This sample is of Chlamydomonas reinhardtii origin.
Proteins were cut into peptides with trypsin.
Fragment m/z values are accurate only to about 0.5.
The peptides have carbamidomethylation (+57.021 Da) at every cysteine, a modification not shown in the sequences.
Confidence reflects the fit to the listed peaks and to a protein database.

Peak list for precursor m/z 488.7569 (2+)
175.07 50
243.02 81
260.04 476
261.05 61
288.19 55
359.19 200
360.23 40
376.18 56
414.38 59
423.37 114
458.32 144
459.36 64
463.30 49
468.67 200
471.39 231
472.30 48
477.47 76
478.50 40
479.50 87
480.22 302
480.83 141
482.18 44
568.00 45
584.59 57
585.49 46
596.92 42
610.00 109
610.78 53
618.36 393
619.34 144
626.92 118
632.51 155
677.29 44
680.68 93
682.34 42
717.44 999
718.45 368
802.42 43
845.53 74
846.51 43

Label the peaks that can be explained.
* 175.07 = y1
* 243.02 = b2-NH3
* 260.04 = b2
* 288.19 = y2
* 359.19 = b3
* 360.23 = b3+i
* 423.37 = y7(2+)
* 458.32 = y4
* 480.22 = precursor-H2O(2+)
* 618.36 = y5
* 619.34 = y5+i
* 717.44 = y6
* 718.45 = y6+i
* 802.42 = b7
* 845.53 = y7
* 846.51 = y7+i

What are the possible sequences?
1. MQVCGLLR 0.99

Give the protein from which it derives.
mRNA guanylyltransferase (CHLRE_08g376700v5, A0A2K3DHR0), residues 271 to 278.

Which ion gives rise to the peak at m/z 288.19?
The peak at m/z 288.19 is the ion y2, which here means the last 2 residues (LR), charge 1+.

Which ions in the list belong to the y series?
y1, y2, y4, y5, y6 and y7.

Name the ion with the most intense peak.
That peak, m/z 717.44, is y6: the last 6 residues (VCGLLR), charge 1+.